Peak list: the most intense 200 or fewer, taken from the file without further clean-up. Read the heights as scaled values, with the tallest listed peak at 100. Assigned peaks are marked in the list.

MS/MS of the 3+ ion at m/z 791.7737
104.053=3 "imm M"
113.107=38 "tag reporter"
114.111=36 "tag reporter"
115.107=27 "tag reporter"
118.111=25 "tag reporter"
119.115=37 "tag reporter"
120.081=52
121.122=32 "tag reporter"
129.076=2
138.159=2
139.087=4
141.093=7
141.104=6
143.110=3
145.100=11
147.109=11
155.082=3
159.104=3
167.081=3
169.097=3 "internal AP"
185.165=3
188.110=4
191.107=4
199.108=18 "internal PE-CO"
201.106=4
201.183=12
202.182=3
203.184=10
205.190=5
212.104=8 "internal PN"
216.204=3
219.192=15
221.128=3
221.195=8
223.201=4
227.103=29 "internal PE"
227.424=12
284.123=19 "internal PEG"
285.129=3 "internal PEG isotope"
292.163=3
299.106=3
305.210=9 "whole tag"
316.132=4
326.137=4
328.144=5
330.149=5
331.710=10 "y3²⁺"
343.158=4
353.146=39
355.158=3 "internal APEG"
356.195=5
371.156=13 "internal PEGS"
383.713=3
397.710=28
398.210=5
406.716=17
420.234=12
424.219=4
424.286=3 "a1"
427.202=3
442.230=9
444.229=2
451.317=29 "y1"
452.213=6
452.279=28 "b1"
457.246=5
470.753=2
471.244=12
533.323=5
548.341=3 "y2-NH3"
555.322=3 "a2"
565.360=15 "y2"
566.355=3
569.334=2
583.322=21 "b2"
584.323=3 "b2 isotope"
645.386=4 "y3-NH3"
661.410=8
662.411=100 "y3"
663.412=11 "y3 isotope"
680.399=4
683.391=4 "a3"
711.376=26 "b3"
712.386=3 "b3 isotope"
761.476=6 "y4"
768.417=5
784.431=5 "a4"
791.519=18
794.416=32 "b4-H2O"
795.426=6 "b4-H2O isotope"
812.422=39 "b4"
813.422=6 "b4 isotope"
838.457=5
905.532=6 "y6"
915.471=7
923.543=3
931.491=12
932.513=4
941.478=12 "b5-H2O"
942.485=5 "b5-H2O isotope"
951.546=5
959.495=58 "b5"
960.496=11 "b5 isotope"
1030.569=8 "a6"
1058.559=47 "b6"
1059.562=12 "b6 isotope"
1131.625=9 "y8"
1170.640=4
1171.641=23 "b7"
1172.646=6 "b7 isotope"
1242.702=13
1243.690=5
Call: [iTRAQ8plex]-FMQTFVLAPEGSVPNK[iTRAQ8plex] (very high)
Mods: an iTRAQ 8-plex tag on the N-terminus and an iTRAQ 8-plex tag on K16 | Share of listed intensity explained: 64% | Bonds covered: 13 of 15 | Source protein: Ras GTPase-activating protein-binding protein 2 (G3BP2, A0A452EIC9) | Organism: Capra hircus | Stretches of unproven order: P9-E10, G11-S12

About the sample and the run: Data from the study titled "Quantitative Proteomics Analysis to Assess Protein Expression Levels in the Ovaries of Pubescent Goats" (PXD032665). The biological material was derived from Capra hircus. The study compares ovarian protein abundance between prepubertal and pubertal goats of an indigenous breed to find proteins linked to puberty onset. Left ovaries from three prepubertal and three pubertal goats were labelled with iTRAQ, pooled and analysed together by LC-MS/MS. Conditions of this sample: strain: Anhui white goat; material: ovary; itraq mix: prepubertal and pubertal ovaries. The peptides come from proteins digested with trypsin. Mass spectrometer: Q Exactive HF.